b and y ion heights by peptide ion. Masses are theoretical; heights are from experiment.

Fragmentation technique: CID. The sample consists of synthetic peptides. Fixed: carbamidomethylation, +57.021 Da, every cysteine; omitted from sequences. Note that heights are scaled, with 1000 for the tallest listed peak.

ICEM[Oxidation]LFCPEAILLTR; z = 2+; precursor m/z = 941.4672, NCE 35
276.1666	20 y2
389.2507	80 y3
403.1646	20 b3
502.3347	240 y4
550.2000	110 b4
615.4188	110 y5
663.2841	120 b5
686.4559	70 y6
804.9099	60 y13++
810.3525	320 b6
815.4985	20 y7
884.9252	60 y14++
912.5513	870 y8
970.3831	220 b7
1072.5819	1000 y9
1196.4785	50 b9
1219.6504	620 y10
1267.5156	70 b10
1332.7344	170 y11
1380.5996	210 b11
1479.7698	80 y12
1493.6837	110 b12
1606.7678	90 b13
1608.8124	100 y13
1707.8154	40 b14

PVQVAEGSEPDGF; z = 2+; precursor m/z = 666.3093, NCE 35
223.1077	10 y2
325.1870	80 b3
338.1347	10 y3
424.2554	80 b4
435.1874	740 y4
495.2926	240 b5
564.2300	210 y5
624.3351	1000 b6
651.2620	50 y6
681.3566	20 b7
708.2835	780 y7
768.3887	260 b8
837.3261	230 y8
897.4312	850 b9
908.3632	140 y9
1007.4316	60 y10
1109.5110	50 b11
1166.5323	40 b12

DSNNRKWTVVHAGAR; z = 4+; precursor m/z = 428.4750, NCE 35
175.1190	136 y1
187.6110	68 y4++
203.0663	51 b2
246.1561	17 y2
256.1404	288 y5++
270.8242	17 y8+++
303.1775	424 y3
305.6746	102 y6++
332.8506	68 y9+++
355.2088	85 y7++
358.1777	34 b6++
374.2146	1000 y4
375.5490	237 y10+++
405.7327	305 y8++
446.5618	593 b11+++
451.2174	136 b7++
465.5970	186 y12+++
470.2408	119 b12+++
489.2480	51 b13+++
498.7723	305 y9++
501.7412	34 b8++
503.6113	712 y13+++
511.2736	254 y5
512.9271	102 b14+++
532.6219	169 y14+++
551.2755	153 b9++
562.8198	17 y10++
587.2532	237 b5
600.8096	305 b10++
610.3420	119 y6
669.3391	136 b11++
697.8918	17 y12++
709.4104	34 y7
715.3482	85 b6

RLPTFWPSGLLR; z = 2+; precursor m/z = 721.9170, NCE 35
270.1924	90 b2
288.2030	20 y2
367.2452	20 b3
401.2871	10 y3
458.3085	50 y4
468.2929	130 b4
488.2742	20 y8++
493.2664	10 b8++
521.7771	20 b9++
538.7980	10 y9++
545.3406	30 y5
578.3191	80 b10++
587.3244	160 y10++
615.3613	210 b5
634.8611	30 b11++
642.3933	430 y6
643.8664	160 y11++
801.4406	660 b6
828.4727	260 y7
898.4934	10 b7
975.5411	170 y8
985.5254	110 b8
1042.5469	170 b9
1076.5887	70 y9
1155.6310	360 b10
1173.6415	1000 y10
1268.7150	480 b11
1286.7256	480 y11

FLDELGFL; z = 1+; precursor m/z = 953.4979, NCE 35
376.1867	60 b3
449.2758	40 y4
505.2293	90 b4
578.3184	50 y5
618.3134	210 b5
675.3348	370 b6
693.3454	120 y6
806.4294	100 y7
822.4033	1000 b7

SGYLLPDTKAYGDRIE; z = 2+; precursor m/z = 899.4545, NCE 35
308.1241	70 b3
417.2456	50 y3
421.2082	90 b4
488.2609	10 b9++
526.7722	30 y9++
534.2922	90 b5
589.2940	50 y5
632.8120	150 y11++
689.3541	110 y12++
746.3719	70 b7
752.3574	80 y6
769.3859	60 b14++
823.3945	110 y7
825.9279	60 b15++
827.4278	30 y14++
855.9385	10 y15++
951.4894	30 y8
1046.5516	30 b10
1052.5371	180 y9
1167.5641	30 y10
1209.6150	20 b11
1264.6168	1000 y11
1266.6365	30 b12
1377.7009	90 y12
1381.6635	50 b13

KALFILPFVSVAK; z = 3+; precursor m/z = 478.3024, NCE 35
343.7336	320 b6++
374.2236	1000 y7++
392.2600	40 b7++
404.2504	20 y4
430.7657	80 y8++
460.2918	10 b4
465.7942	20 b8++
503.3188	30 y5
515.3284	30 b9++
573.3759	390 b5
650.3872	30 y6
686.4600	400 b6
747.4399	510 y7

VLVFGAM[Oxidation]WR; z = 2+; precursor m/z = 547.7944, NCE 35
175.1190	50 y1
213.1598	330 b2
290.1390	10 y4++
312.2282	310 b3
361.1983	100 y2
392.1840	60 y6++
441.7182	570 y7++
459.2966	180 b4
498.2602	70 y8++
508.2337	90 y3
516.3181	110 b5
579.2708	150 y4
587.3552	70 b6
636.2922	650 y5
734.3906	100 b7
783.3607	1000 y6
882.4291	700 y7
920.4698	60 b8
995.5131	20 y8

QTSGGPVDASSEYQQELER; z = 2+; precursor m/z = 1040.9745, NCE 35
304.1616	16 y2
417.2456	145 y3
528.2413	32 b6
546.2882	194 y4
627.3097	48 b7
674.3468	339 y5
742.3366	145 b8
777.3575	32 y13++
802.4053	403 y6
813.3737	65 b9
825.8839	145 y14++
854.3947	145 y15++
882.9054	161 y16++
900.4058	48 b10
926.4214	258 y17++
965.4687	839 y7
976.9453	81 y18++
987.4378	32 b11
1094.5112	274 y8
1116.4803	65 b12
1181.5433	726 y9
1268.5753	791 y10
1279.5437	48 b13
1339.6124	791 y11
1407.6023	32 b14
1454.6394	1000 y12
1535.6609	48 b15
1553.7078	32 y13
1650.7606	145 y14
1664.7035	48 b16
1707.7820	48 y15
1764.8035	97 y16
1851.8356	32 y17
1906.8301	48 b18

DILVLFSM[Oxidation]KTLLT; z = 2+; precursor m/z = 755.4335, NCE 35
233.1496	30 y2
342.2024	20 b3
441.2708	30 b4
554.3548	30 b5
575.3763	20 y5
582.8203	120 b10++
639.3623	490 b11++
641.3780	20 y11++
695.9044	1000 b12++
697.9200	30 y12++
701.4232	60 b6
722.4117	20 y6
809.4437	20 y7
935.4907	10 b8
956.5121	20 y8
1063.5856	20 b9
1069.5962	20 y9
1164.6333	60 b10
1277.7174	250 b11

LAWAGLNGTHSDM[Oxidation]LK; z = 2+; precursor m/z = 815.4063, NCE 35
371.2078	60 b3
407.2323	70 y3
442.2449	70 b4
499.2664	40 b5
509.7347	20 y9++
522.2592	30 y4
566.2768	20 y10++
594.7875	90 y11++
609.2913	120 y5
612.3504	80 b6
630.3061	160 y12++
685.8115	30 b13++
723.3457	500 y13++
726.3933	50 b7
742.3536	20 b14++
746.3502	160 y6
758.8643	70 y14++
783.4148	1000 b8
847.3978	40 y7
884.4625	20 b9
904.4193	220 y8
1018.4622	270 y9
1021.5214	80 b10
1108.5535	40 b11
1131.5463	70 y10
1188.5677	270 y11
1223.5803	70 b12
1259.6049	90 y12
1370.6157	20 b13
1483.6998	40 b14

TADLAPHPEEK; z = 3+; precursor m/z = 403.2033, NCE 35
173.0921	170 b2
276.1554	40 y2
288.1190	50 b3
320.1585	40 y5++
353.6796	10 b7++
368.6848	80 y6++
460.7455	160 y8++
466.7273	30 b9++
472.2402	10 b5
502.2508	50 y4
518.2589	1000 y9++
553.7775	170 y10++
736.3624	90 y6
807.3995	10 y7

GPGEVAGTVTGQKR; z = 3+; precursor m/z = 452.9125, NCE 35
155.0815	80 b2
175.1190	10 y1
212.1030	40 b3
295.1745	50 y5++
341.1456	160 b4
344.7086	30 y6++
395.2325	40 y7++
423.7432	260 y8++
431.2725	40 y3
440.2140	90 b5
459.2618	280 y9++
488.2939	40 y4
508.7960	1000 y10++
511.2511	30 b6
573.3173	110 y11++
589.3416	90 y5
601.8280	870 y12++
688.4100	20 y6